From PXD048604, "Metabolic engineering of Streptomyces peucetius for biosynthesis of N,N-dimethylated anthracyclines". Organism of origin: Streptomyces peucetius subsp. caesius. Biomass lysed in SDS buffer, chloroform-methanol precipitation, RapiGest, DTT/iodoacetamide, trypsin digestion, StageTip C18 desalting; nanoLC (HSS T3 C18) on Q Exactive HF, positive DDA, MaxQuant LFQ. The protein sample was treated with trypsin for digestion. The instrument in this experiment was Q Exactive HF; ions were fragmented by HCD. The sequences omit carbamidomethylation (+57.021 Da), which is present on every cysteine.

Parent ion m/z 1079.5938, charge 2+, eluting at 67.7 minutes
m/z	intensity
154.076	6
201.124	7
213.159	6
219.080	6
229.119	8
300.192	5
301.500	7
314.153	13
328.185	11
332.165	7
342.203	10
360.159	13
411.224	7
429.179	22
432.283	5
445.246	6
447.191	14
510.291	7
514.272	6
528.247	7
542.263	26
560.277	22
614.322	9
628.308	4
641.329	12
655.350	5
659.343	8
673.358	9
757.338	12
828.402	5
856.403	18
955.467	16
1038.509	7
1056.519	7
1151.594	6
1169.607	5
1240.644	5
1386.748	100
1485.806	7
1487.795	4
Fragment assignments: 432.283: y4 | 1386.748: y14 | 1485.806: y15 +V | 201.124: b2 +LS | 332.165: b3 +M | 445.246: b4 +L | 560.277: b5 +D | 673.358: b6 +L | 314.153: b3-H2O | 542.263: b5-H2O | 655.350: b6-H2O | 213.159: int(LV) | 219.080: int(SM) | 229.119: int(LD) | 300.192: int(VVT) | 328.185: int(DLV) | 342.203: int(LDL) | 360.159: int(MLD) | 447.191: int(SMLD)
Sequence: LSMLDLVPGGSSLEEVVTLAK
Confidence: 0.90
Other contenders: none
Mods: none | Formula: C95H164N22O32S | Monoisotopic mass: 2157.1603 Da | Backbone bonds with an ion: 7 of 20 | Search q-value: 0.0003 | Source protein: NADPH-dependent 2,4-dienoyl-CoA reductase (OGH68_19155, A0ABY6I8Q9) | Residues: 228-248 | Precursor neutral mass: 2157.173 Da | Residues the ladder does not order: L1-S2, P8-V17, T18-K21